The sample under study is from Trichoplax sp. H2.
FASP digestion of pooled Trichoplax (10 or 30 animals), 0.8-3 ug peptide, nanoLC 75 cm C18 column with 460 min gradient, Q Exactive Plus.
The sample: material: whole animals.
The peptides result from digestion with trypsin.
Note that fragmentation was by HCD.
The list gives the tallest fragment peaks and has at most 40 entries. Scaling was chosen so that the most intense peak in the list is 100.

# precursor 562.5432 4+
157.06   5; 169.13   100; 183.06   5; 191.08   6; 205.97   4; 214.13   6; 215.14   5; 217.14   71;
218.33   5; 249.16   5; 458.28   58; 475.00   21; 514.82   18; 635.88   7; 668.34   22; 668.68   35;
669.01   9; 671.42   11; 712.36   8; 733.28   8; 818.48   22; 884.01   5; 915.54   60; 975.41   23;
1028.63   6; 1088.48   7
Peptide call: IMSDETHYLELPFGRPTLK, probability 0.90
Mods: none
Monoisotopic mass: 2246.1405 Da
Precursor mass error: +1.4 ppm
Matched intensity: 60%
Bonds covered: 6 of 18
Peak annotations:
m/z 217.14: a2
m/z 915.54: y8
m/z 458.28: y8++
m/z 668.68: y17+++ isotope
m/z 668.34: y17+++
m/z 818.48: y7
m/z 514.82: y9++
m/z 671.42: y6
m/z 635.88: y11++
m/z 1028.63: y9
m/z 214.13: internal GR
m/z 215.14: internal TL